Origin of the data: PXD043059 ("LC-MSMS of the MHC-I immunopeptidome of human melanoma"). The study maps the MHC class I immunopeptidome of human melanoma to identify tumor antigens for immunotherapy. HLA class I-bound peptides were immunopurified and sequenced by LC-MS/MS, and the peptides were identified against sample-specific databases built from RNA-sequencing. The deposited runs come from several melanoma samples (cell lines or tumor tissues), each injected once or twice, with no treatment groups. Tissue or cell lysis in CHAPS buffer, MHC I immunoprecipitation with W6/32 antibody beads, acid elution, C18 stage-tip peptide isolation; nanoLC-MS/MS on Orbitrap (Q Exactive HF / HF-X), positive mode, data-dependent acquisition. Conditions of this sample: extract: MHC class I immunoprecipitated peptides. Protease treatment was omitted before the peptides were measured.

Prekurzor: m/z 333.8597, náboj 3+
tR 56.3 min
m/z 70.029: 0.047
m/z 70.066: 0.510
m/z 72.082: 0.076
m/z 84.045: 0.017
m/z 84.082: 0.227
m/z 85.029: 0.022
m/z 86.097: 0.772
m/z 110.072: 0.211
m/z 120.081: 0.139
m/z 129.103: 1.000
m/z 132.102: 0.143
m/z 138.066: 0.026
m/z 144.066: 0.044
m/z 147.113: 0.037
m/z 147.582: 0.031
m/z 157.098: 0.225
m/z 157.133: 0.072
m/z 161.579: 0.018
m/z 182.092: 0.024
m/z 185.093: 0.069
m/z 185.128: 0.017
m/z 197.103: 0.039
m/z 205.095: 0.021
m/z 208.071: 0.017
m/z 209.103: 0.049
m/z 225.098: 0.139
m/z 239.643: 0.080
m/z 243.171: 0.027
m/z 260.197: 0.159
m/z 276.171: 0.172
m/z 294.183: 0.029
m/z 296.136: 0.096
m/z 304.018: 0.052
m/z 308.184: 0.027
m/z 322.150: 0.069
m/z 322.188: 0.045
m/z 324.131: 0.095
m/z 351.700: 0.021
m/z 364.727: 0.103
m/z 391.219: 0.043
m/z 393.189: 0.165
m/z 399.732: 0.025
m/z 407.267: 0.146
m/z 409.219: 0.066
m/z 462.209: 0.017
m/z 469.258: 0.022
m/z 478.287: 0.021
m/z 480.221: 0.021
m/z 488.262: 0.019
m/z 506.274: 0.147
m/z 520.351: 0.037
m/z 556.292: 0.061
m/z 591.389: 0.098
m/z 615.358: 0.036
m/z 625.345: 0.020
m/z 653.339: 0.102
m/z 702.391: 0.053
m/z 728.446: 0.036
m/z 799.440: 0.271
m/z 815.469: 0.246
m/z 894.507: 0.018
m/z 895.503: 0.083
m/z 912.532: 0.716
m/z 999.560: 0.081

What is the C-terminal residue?
Leucine or isoleucine [L/I].

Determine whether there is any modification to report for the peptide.
None.

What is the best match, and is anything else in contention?
SPSHAIFKL
Confidence: 99%

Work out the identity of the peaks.
* 70.066 = immonium P
* 84.082 = immonium K-NH3
* 86.097 = immonium L/I
* 110.072 = immonium H
* 120.081 = immonium F
* 132.102 = y_1
* 157.098 = a_2
* 157.133 = int(AI-CO)
* 185.093 = b_2
* 185.128 = int(AI)
* 197.103 = int(SH-CO)
* 205.095 = b_4++
* 209.103 = int(HA)
* 225.098 = int(SH)
* 243.171 = y_2-NH3
* 260.197 = y_2
* 276.171 = int(FK)
* 296.136 = int(SHA)
* 322.150 = int(PSH)
* 322.188 = int(HAI)
* 364.727 = y_6++
* 393.189 = int(PSHA)
* 399.732 = y_7-NH3++
* 407.267 = y_3
* 409.219 = int(SHAI)
* 462.209 = b_5-H2O
* 469.258 = int(HAIF)
* 480.221 = b_5
* 506.274 = int(PSHAI)
* 520.351 = y_4
* 591.389 = y_5
* 653.339 = int(PSHAIF)
* 728.446 = y_6
* 895.503 = y_8-NH3
* 912.532 = y_8
* 999.560 = prec

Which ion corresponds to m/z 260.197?
The ion y_2 gives the peak at m/z 260.197; it corresponds to the last 2 residues (KL), charge 1+.

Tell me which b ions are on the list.
b2, b4 and b5.

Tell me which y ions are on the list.
y1, y2, y3, y4, y5, y6 and y8.

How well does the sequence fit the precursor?
Theoretical m/z 333.8589; mass error +2.4 ppm.